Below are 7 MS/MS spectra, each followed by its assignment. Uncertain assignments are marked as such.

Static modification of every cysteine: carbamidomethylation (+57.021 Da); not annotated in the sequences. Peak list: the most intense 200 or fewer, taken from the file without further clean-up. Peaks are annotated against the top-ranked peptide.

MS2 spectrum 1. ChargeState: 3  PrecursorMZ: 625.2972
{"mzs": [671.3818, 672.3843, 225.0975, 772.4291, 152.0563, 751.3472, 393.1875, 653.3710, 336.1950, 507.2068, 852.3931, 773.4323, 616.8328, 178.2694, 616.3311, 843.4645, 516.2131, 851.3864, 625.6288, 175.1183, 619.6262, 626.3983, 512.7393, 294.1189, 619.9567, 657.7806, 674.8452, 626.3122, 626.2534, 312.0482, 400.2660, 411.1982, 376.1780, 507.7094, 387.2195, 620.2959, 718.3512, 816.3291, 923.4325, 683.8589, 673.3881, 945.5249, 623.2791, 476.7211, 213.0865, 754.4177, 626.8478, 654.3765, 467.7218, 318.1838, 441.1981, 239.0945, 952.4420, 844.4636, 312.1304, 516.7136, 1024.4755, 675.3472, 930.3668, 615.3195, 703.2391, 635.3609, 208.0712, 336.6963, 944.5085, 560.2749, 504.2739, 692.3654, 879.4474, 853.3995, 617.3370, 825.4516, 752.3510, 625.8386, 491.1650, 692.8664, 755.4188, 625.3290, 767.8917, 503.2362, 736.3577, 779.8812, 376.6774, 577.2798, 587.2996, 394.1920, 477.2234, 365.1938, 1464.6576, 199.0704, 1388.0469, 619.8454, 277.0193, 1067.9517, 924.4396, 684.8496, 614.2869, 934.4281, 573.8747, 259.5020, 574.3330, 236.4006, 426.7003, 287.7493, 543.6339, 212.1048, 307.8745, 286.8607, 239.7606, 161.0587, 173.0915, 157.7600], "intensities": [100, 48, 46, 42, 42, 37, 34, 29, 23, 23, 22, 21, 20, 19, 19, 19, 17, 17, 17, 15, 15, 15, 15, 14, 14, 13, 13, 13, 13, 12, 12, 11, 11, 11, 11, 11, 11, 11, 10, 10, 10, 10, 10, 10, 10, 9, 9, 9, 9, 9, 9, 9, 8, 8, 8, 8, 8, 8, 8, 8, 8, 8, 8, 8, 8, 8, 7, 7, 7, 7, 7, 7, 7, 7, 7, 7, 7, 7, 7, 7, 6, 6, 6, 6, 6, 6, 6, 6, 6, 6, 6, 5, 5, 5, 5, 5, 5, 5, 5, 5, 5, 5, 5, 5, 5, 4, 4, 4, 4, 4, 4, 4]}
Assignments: 175.1183 = y1; 400.2660 = y3; 574.3330 = y5; 671.3818 = y6; 336.1950 = y6++; 772.4291 = y7; 843.4645 = y8; 944.5085 = y9; 692.3654 = y13++; 225.0975 = b2; 491.1650 = b4; 703.2391 = b6; 816.3291 = b7; 930.3668 = b8; 516.2131 = b9++; 653.3710 = y6-H2O; 754.4177 = y7-H2O; 825.4516 = y8-H2O; 683.8589 = y13-NH3++; 294.1189 = b3-H3PO4; 393.1875 = b4-H3PO4; 718.3512 = b7-H3PO4; 507.2068 = b9-H2O++; 619.6262 = parent-NH3+++; 173.0915 = int. TA; 213.0865 = int. PD; 336.6963 = y6++ iso1; 394.1920 = b4-H3PO4 iso1; 507.7094 = b9-H2O++ iso1; 516.7136 = b9++ iso1; 619.9567 = parent-NH3+++ iso1; 620.2959 = parent-NH3+++ iso2; 654.3765 = y6-H2O iso1; 672.3843 = y6 iso1; 673.3881 = y6 iso2; 692.8664 = y13++ iso1; 755.4188 = y7-H2O iso1; 773.4323 = y7 iso1; 844.4636 = y8 iso1
ID: SHS(ph)VPDLNTATPSSPKR, probability 0.35; SHSVPDLNTAT(ph)PSSPKR, probability 0.30; SHSVPDLNTATPSS(ph)PKR, probability 0.25
These differ only in where the modification sits.

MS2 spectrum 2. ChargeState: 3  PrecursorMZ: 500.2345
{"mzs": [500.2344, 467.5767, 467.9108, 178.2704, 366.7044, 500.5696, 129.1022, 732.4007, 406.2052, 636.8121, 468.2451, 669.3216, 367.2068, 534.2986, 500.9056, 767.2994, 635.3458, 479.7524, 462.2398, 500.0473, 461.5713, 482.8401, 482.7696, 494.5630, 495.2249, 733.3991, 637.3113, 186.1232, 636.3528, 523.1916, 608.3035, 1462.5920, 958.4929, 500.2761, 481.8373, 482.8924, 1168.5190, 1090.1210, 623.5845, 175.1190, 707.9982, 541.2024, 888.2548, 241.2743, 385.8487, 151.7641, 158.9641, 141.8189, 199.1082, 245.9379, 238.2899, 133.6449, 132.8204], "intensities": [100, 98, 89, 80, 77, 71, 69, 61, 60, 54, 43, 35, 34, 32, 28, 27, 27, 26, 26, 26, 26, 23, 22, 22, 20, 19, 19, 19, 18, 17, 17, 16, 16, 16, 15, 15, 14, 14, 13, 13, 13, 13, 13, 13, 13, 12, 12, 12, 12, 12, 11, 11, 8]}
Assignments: 175.1190 = y1; 406.2052 = y4; 534.2986 = y5; 635.3458 = y6; 732.4007 = y7; 366.7044 = y7++; 958.4929 = y9; 479.7524 = y9++; 186.1232 = b2; 541.2024 = b5; 767.2994 = b7; 608.3035 = y12-H3PO4++; 636.8121 = y13-H3PO4++; 523.1916 = b5-H2O; 669.3216 = b7-H3PO4; 467.5767 = parent-H3PO4+++; 494.5630 = parent-NH3+++; 500.2344 = parent+++; 199.1082 = int. PT; 367.2068 = y7++ iso1; 467.9108 = parent-H3PO4+++ iso1; 468.2451 = parent-H3PO4+++ iso2; 500.5696 = parent+++ iso1; 500.9056 = parent+++ iso2; 636.3528 = y6 iso1; 637.3113 = y13-H3PO4++ iso1; 733.3991 = y7 iso1
ID: KGS(ph)TSPEPTKGSSR, probability 0.50; KGSTS(ph)PEPTKGSSR, probability 0.40; KGST(ph)SPEPTKGSSR, probability 0.05
These differ only in where the modification sits.

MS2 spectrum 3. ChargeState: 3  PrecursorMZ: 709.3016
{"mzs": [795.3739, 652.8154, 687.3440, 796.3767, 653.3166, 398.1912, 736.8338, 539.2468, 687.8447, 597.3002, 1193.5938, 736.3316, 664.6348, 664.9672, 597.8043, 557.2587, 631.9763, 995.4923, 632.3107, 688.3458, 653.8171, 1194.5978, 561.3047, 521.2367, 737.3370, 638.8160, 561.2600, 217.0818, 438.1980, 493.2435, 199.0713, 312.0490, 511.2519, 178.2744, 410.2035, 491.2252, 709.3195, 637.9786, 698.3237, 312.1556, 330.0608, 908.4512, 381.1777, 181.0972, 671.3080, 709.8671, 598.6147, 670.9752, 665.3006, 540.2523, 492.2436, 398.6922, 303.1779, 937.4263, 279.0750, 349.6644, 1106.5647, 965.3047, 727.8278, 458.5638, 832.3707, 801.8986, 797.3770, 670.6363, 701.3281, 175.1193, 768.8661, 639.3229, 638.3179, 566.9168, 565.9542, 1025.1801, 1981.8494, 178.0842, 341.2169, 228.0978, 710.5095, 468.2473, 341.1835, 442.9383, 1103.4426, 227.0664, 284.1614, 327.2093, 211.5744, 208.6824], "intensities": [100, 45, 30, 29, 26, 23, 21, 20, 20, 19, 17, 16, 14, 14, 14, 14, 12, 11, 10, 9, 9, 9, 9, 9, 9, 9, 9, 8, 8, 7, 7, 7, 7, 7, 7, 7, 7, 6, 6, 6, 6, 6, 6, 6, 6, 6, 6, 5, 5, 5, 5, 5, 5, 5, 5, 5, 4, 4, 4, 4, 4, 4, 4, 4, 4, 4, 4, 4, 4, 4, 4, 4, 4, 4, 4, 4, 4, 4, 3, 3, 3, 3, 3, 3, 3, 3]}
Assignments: 175.1193 = y1; 303.1779 = y2; 561.2600 = y4; 698.3237 = y5; 349.6644 = y5++; 795.3739 = y6; 398.1912 = y6++; 908.4512 = y7; 995.4923 = y8; 1193.5938 = y10; 597.3002 = y10++; 736.3316 = y12++; 217.0818 = b2; 638.8160 = y11-H3PO4++; 687.3440 = y12-H3PO4++; 199.0713 = b2-H2O; 312.1556 = b3-H2O; 557.2587 = b6-H3PO4; 279.0750 = int. PT(ph); 398.6922 = y6++ iso1; 597.8043 = y10++ iso1; 639.3229 = y11-H3PO4++ iso1; 687.8447 = y12-H3PO4++ iso1; 688.3458 = y12-H3PO4++ iso2; 736.8338 = y12++ iso1; 737.3370 = y12++ iso2; 796.3767 = y6 iso1; 797.3770 = y6 iso2; 1194.5978 = y10 iso1
ID: ESIS(ph)GTPT(ph)PTSIPHEEQR, probability 0.55; ESISGT(ph)PT(ph)PTSIPHEEQR, probability 0.30; ES(ph)ISGTPT(ph)PTSIPHEEQR, probability 0.10
These differ only in where the modification sits.

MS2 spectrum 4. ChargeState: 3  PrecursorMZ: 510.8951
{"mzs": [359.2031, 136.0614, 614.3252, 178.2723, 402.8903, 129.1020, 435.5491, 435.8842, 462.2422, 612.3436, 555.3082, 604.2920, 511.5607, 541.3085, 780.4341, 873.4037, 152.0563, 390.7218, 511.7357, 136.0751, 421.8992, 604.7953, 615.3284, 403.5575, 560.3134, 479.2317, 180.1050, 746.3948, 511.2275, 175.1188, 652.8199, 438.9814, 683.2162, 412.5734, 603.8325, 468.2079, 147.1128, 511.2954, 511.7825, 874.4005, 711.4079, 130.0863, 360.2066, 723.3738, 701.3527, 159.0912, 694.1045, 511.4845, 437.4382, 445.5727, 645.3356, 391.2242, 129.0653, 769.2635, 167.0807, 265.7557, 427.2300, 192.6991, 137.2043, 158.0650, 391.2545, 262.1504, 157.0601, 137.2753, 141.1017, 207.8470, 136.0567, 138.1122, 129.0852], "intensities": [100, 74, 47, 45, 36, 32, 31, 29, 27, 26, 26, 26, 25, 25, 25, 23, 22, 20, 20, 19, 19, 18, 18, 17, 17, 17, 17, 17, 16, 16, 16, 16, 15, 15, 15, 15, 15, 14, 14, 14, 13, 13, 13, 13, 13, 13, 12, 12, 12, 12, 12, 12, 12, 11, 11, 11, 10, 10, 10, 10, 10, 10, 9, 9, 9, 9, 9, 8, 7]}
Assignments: 175.1188 = y1; 262.1504 = y2; 359.2031 = y3; 180.1050 = y3++; 468.2079 = y12+++; 129.0653 = b2; 541.3085 = y5-H3PO4; 612.3436 = y6-H3PO4; 711.4079 = y7-H3PO4; 604.2920 = y11-H3PO4++; 652.8199 = y12-H3PO4++; 723.3738 = b8-H3PO4; 427.2300 = int. PSNK; 360.2066 = y3 iso1; 604.7953 = y11-H3PO4++ iso1
ID: AGPSNKS(ph)VAS(ph)LPSR, probability 0.65; AGPS(ph)NKSVAS(ph)LPSR, probability 0.30
These differ only in where the modification sits.

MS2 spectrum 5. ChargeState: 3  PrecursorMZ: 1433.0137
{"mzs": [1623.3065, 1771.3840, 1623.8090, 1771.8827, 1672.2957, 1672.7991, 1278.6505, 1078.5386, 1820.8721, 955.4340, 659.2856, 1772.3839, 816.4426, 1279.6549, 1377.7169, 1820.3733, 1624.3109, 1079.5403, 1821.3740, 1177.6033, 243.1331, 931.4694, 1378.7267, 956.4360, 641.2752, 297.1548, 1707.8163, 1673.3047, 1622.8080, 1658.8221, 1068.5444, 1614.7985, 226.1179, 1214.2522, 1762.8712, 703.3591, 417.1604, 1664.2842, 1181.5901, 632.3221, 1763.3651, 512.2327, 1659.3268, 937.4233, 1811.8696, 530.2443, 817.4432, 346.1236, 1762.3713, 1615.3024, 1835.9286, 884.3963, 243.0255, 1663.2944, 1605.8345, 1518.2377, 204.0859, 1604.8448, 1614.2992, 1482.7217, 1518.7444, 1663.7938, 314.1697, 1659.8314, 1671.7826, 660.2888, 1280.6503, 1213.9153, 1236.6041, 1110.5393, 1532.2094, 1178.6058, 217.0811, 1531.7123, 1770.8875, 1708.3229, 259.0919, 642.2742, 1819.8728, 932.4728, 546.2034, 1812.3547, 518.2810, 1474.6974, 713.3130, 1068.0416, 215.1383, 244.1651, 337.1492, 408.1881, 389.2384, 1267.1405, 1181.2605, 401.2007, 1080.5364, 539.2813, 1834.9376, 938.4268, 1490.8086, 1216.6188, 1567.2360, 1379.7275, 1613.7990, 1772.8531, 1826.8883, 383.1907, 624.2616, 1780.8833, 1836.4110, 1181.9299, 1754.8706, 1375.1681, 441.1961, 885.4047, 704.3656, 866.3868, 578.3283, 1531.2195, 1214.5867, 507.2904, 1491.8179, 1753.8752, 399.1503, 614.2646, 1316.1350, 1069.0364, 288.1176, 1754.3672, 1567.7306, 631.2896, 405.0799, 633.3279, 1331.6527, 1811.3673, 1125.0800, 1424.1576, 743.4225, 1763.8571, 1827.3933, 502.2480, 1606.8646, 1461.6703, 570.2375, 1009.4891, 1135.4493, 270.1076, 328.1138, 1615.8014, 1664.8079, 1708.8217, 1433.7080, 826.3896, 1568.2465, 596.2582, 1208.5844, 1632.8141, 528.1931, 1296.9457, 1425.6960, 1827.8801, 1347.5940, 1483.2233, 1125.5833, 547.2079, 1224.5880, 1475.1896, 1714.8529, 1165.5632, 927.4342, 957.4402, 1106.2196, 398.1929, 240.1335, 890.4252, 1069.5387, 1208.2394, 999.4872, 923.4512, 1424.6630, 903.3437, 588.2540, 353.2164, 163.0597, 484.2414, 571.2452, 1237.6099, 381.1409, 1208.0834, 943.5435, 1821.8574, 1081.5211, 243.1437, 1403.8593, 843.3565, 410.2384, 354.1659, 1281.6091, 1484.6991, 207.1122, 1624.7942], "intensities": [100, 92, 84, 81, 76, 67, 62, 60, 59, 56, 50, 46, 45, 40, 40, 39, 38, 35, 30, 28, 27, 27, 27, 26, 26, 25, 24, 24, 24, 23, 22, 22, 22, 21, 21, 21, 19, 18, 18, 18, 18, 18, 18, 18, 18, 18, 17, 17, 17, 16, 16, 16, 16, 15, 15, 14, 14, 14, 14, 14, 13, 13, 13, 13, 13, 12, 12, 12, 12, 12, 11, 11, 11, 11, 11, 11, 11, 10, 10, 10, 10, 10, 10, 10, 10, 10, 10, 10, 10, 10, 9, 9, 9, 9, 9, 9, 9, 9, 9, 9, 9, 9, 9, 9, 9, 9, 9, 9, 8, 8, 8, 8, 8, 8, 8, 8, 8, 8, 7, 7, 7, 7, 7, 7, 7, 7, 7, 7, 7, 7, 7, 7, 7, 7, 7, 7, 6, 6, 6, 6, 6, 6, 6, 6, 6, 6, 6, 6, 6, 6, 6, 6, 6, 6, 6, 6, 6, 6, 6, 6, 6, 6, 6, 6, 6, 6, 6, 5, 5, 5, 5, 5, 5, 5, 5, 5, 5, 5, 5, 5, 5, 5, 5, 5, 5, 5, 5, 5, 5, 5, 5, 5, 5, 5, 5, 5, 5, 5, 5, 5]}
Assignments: 389.2384 = y3; 518.2810 = y4; 632.3221 = y5; 703.3591 = y6; 816.4426 = y7; 931.4694 = y8; 1078.5386 = y9; 1177.6033 = y10; 1278.6505 = y11; 1377.7169 = y12; 1490.8086 = y13; 1604.8448 = y14; 1834.9376 = y16; 1068.0416 = y19++; 1531.2195 = y27++; 1671.7826 = y30++; 1819.8728 = y33++; 243.1331 = b2; 314.1697 = b3; 401.2007 = b4; 530.2443 = b5; 659.2856 = b6; 884.3963 = b8; 955.4340 = b9; 1165.5632 = b11; 1236.6041 = b12; 1216.6188 = y22-NH3++; 1267.1405 = y23-NH3++; 1331.6527 = y24-NH3++; 1622.8080 = y30-H3PO4++; 1663.2944 = y30-NH3++; 1770.8875 = y33-H3PO4++; 1811.3673 = y33-NH3++; 383.1907 = b4-H2O; 512.2327 = b5-H2O; 641.2752 = b6-H2O; 866.3868 = b8-H2O; 937.4233 = b9-H2O; 215.1383 = a2; 502.2480 = a5; 631.2896 = a6; 927.4342 = a9; 217.0811 = int. SE; 226.1179 = int. PQ; 259.0919 = int. EE; 270.1076 = int. EAS-H2O; 288.1176 = int. EAS; 297.1548 = int. PQA; 328.1138 = int. SEE-H2O; 346.1236 = int. SEE; 353.2164 = int. APLA; 410.2384 = int. QAPL; 417.1604 = int. EASE; 507.2904 = int. PQAPL; 578.3283 = int. PQAPLA; 633.3279 = y5 iso1; 642.2742 = b6-H2O iso1; 660.2888 = b6 iso1; 704.3656 = y6 iso1; 817.4432 = y7 iso1; 885.4047 = b8 iso1; 932.4728 = y8 iso1; 938.4268 = b9-H2O iso1; 956.4360 = b9 iso1; 957.4402 = b9 iso2; 1068.5444 = y19++ iso1; 1069.0364 = y19++ iso2; 1069.5387 = y19++ iso3; 1079.5403 = y9 iso1; 1080.5364 = y9 iso2; 1178.6058 = y10 iso1; 1237.6099 = b12 iso1; 1279.6549 = y11 iso1; 1280.6503 = y11 iso2; 1378.7267 = y12 iso1; 1379.7275 = y12 iso2; 1491.8179 = y13 iso1; 1531.7123 = y27++ iso1; 1532.2094 = y27++ iso2; 1605.8345 = y14 iso1; 1663.7938 = y30-NH3++ iso1; 1664.2842 = y30-NH3++ iso2; 1664.8079 = y30-NH3++ iso3; 1811.8696 = y33-NH3++ iso1; 1812.3547 = y33-NH3++ iso2; 1820.3733 = y33++ iso1; 1820.8721 = y33++ iso2; 1821.3740 = y33++ iso3; 1835.9286 = y16 iso1
ID: LEASEEPQAPLANTS(ph)ETNSIKGDTENIVTVFDLANEIEK, probability 0.40; LEASEEPQAPLANTSETNS(ph)IKGDTENIVTVFDLANEIEK, probability 0.25; LEASEEPQAPLANT(ph)SETNSIKGDTENIVTVFDLANEIEK, probability 0.15; LEASEEPQAPLANTSET(ph)NSIKGDTENIVTVFDLANEIEK, probability 0.15
These differ only in where the modification sits.

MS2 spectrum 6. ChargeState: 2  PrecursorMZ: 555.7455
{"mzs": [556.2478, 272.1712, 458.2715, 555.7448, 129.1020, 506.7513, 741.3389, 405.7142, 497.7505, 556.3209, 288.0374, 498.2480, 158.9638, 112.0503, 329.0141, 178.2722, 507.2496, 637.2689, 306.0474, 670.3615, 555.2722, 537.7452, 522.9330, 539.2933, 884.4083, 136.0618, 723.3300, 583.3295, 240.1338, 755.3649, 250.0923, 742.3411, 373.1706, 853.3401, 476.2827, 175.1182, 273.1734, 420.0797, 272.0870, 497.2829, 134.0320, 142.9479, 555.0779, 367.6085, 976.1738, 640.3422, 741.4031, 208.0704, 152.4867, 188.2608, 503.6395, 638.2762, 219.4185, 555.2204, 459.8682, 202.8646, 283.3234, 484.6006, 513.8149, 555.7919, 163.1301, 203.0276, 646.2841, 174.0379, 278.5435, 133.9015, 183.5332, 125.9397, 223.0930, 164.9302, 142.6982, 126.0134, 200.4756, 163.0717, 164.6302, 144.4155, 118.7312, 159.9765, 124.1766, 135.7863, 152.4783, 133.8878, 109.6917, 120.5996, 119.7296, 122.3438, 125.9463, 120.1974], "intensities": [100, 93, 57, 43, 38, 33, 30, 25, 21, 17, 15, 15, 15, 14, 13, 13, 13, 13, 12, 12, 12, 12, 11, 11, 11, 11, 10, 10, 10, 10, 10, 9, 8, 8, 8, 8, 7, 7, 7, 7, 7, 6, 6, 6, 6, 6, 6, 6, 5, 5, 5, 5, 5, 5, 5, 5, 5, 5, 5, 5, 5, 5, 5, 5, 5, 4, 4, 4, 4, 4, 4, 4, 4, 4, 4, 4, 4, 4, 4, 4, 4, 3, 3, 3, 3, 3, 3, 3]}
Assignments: 175.1182 = y1; 272.1712 = y2; 637.2689 = y5; 853.3401 = y7; 373.1706 = b3; 539.2933 = y5-H3PO4; 640.3422 = y6-H3PO4; 755.3649 = y7-H3PO4; 884.4083 = y8-H3PO4; 240.1338 = b2-H2O; 741.3389 = b7-H3PO4; 506.7513 = parent-H3PO4++; 555.7448 = parent++; 273.1734 = y2 iso1; 507.2496 = parent-H3PO4++ iso1; 638.2762 = y5 iso1; 742.3411 = b7-H3PO4 iso1
ID: KEDTPST(ph)PR, probability 0.90; KEDTPS(ph)TPR, probability 0.05
These differ only in where the modification sits.
PTMs: phosphorylation on T7
Formula: C42H72N13O20P

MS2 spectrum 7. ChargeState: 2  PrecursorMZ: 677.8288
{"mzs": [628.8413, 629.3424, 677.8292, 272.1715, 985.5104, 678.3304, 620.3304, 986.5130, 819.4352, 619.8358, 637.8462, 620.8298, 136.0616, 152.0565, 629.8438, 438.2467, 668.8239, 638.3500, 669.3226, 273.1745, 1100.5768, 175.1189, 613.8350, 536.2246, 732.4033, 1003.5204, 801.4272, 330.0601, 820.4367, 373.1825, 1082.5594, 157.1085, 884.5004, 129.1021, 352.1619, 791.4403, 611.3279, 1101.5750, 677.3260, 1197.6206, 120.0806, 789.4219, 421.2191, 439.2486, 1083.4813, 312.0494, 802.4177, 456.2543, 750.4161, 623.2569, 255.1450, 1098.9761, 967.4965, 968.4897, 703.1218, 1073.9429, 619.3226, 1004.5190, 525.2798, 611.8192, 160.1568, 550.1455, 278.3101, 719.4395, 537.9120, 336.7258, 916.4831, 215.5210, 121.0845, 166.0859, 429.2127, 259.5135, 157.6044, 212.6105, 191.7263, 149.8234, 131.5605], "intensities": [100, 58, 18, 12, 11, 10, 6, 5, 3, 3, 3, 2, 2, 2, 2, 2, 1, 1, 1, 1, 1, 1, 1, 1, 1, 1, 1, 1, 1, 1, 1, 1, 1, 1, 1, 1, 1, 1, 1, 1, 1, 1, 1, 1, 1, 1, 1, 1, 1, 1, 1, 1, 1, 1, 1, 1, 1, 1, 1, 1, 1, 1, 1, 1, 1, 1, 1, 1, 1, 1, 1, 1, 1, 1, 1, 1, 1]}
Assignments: none
ID: no confident match

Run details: The study covers Saccharomyces cerevisiae and Homo sapiens. The instrument was Orbitrap Fusion Lumos.